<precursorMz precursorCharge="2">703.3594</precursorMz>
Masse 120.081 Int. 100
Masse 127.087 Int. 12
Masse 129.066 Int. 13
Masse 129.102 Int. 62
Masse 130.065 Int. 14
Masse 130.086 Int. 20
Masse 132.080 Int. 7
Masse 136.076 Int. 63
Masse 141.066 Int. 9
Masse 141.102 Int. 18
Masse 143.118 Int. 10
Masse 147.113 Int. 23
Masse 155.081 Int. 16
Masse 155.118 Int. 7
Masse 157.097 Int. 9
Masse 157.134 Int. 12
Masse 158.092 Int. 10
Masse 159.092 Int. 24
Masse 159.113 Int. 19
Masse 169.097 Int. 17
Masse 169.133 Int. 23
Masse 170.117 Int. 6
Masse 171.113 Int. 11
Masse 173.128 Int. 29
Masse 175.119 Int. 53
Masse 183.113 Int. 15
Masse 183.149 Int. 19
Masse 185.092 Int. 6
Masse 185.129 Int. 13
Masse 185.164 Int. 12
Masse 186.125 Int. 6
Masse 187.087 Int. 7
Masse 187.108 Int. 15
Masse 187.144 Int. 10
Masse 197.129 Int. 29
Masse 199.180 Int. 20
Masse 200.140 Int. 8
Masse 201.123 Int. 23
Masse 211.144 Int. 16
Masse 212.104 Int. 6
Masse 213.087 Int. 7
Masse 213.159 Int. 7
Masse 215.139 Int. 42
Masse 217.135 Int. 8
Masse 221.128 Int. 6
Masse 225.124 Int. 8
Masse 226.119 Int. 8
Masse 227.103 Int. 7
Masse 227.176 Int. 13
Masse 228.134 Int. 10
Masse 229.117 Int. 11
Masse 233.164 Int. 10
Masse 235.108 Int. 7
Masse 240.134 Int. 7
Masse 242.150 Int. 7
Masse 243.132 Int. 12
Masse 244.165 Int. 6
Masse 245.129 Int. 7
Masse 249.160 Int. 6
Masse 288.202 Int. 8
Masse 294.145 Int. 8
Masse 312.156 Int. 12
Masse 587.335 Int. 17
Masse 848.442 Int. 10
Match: EISVENFPAMLR
Certainty: strong, 90%
Next best: none close
Modifications: none
Mass error: -2.1 ppm
Bonds covered: 5 of 11
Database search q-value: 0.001
Source protein: GTP cyclohydrolase FolE2 (folE2, A0A5S4ES01)
Location: 83-94
Stretches of unproven order: E1-I2, S3-E5, N6-F7, P8-M10
Peak labels:
120.081  imm F
158.092  y1-NH3+
175.119  y1+
215.139  a2+
225.124  b2-H2O+
243.132  b2+
288.202  y2+
312.156  b3-H2O+
587.335  y5+
848.442  y7+

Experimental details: Sample conditions: organism: wastewater treatment plant microbial community; extract: total protein, tryptic peptides. Digested with trypsin. The instrument in this experiment was Q Exactive Plus; ions were fragmented by HCD.